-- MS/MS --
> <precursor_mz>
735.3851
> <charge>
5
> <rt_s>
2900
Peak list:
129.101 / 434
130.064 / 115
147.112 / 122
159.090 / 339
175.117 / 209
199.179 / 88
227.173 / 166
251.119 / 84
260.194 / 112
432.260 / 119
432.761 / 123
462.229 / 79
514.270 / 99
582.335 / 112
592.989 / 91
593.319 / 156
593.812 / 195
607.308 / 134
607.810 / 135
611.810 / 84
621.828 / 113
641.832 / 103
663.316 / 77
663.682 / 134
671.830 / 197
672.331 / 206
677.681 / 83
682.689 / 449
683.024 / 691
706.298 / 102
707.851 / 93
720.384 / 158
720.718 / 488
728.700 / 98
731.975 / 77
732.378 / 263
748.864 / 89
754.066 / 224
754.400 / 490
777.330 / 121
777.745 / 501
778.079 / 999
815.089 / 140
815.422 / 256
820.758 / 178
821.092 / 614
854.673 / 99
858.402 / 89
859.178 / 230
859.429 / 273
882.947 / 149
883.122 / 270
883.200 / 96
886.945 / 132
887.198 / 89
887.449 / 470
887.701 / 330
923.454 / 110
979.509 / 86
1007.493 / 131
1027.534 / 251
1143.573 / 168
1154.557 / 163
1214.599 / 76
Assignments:
778.079 y22+++ iso1
683.024 y19+++ iso1
777.745 y22+++
754.400 y21+++ iso1
682.689 y19+++
159.090 W immonium
1027.534 b8
754.066 y21+++
175.117 y1
672.331 b10++ iso1
671.830 b10++
820.758 y23+++
720.384 y20+++
593.319 y16+++ iso1
607.810 b9++ iso1
663.682 y18+++
607.308 b9++
432.761 y8++ iso1
432.260 y8++
514.270 b8++
592.989 y16+++
748.864 b12-H2O++
663.316 b10-NH3++
731.975 parent-NH3^5
Best match: KLLREEEEWEATLGPDRESLEGLEVAPRPPAR
Probability correct: 90%
Modifications: none | Molecular formula: C160H258N46O53 | Calculated monoisotopic mass: 3671.8907 Da | Protein match: Paraneoplastic antigen Ma3 (PNMA3, Q9UL41) | Protein positions: 328-359 | Taxon: Homo sapiens | Observed mass: 3671.889 Da

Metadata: Taxon: Homo sapiens. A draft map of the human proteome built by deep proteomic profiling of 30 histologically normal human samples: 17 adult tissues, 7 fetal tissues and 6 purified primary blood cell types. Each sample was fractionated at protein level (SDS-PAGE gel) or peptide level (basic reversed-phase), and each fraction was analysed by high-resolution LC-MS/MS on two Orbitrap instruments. Sample conditions: clinical group: histologically normal; time: fetal; material: liver; extract: basic reversed-phase peptide fractionation; method: basic reversed-phase fractionation, LTQ Orbitrap Elite; fraction: 03. Fragmented using HCD.